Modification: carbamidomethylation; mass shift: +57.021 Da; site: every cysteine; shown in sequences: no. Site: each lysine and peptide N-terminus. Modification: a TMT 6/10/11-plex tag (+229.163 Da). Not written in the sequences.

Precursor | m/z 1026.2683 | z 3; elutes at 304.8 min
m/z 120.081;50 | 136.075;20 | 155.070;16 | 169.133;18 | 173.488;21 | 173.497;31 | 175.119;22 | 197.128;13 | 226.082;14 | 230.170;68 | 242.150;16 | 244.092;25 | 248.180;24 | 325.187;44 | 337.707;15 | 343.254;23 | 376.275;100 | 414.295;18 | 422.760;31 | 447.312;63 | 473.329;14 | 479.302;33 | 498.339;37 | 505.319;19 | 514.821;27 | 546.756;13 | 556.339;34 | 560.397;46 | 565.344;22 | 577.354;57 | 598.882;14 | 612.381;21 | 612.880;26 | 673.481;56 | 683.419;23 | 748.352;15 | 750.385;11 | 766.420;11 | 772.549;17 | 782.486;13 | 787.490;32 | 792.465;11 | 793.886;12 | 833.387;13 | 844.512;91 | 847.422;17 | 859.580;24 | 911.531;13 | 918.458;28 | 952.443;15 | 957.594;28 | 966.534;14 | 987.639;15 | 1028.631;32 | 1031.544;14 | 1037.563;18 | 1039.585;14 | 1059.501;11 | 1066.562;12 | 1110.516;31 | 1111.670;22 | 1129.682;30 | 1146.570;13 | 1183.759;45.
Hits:
1. IAYPLGLATIGATVCYPVQSVIIAK (confident)
PTMs: only the fixed ones; Formula: C138[13C]8H240N30[15N]2O37S; Error: +0.6 ppm; Matched intensity: 52%; Bonds covered: 16 of 24; Observed mass: 3075.783 Da; Order taken from the database: P4-L5, I10-Y16, P17-V18
Ion assignments: y1+ 376.275, y2+ 447.312, y3+ 560.397, y4+ 673.481, y5+ 772.549, y6+ 859.580, y7+ 987.639, y9+ 1183.759, b1+ 343.254, b2+ 414.295, b3+ 577.354, b5+ 787.490, b6+ 844.512, b7+ 957.594, b8+ 1028.631, b9+ 1129.682, b9-H2O+ 1111.670, internal PV-CO 169.133, internal PV 197.128, internal GLA 242.150, internal PVQ 325.187, imm(Y) 136.075, whole tag 230.170

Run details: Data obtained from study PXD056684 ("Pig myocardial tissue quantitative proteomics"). The analysed material came from Sus scrofa domesticus. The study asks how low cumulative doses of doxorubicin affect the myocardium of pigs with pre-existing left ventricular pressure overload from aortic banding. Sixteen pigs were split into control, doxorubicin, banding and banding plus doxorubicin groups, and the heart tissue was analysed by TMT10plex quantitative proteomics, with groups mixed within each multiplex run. Sample conditions: strain: Large White; material: myocardial tissue. The protease used was trypsin. Data were collected with HCD fragmentation on Orbitrap Fusion.